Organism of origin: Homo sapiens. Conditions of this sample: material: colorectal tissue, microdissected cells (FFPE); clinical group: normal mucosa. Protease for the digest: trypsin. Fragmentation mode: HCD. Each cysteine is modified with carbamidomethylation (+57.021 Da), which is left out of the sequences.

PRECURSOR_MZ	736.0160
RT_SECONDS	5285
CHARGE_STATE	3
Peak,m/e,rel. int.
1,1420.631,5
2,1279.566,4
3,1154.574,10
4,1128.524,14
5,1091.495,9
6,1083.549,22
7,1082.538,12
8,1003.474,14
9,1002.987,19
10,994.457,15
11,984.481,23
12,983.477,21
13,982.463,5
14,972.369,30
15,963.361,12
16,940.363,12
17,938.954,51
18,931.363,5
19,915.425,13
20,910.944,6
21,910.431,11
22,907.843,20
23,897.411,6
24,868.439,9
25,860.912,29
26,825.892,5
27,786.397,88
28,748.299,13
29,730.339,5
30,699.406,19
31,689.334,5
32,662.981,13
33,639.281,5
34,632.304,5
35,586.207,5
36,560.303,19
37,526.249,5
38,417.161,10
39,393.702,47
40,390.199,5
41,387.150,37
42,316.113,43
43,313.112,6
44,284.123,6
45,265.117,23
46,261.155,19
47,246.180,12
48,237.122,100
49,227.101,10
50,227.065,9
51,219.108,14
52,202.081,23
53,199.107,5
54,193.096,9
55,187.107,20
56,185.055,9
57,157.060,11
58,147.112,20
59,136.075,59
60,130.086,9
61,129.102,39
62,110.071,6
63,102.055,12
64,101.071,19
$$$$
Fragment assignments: {"y1": 147.112, "y2": 261.155, "y3": 390.199, "y5": 560.303, "y6": 689.334, "y7": 786.397, "y7++": 393.702, "y8": 915.425, "y12": 1279.566, "y16++": 860.912, "y17++": 910.431, "y18++": 938.954, "y19++": 1002.987, "b2": 202.081, "b12": 1128.524, "b14": 1420.631, "y1-H2O": 129.102, "y1-NH3": 130.086, "y19-NH3++": 994.457, "b2-NH3": 185.055, "b3-NH3": 313.112, "p-NH3+++": 730.339, "int. EP-CO": 199.107, "int. EP": 227.101, "int. PEG": 284.123, "int. PEGLE": 526.249, "Imm-Q": 101.071, "Imm-E": 102.055, "Imm-Y": 136.075}
Interpretation: SNQGVARVDSGGYEPEGLENK
Assignment confidence: almost certain
Modified residues: none; Molecular formula: C91H144N28O36; Mass error: -1.6 ppm; Cleavages seen: 13 of 20; Source protein: EMILIN-1 (EMILIN1, Q9Y6C2); Residues the ladder does not order: S1-N2, A6-D9, S10-G12, G17-L18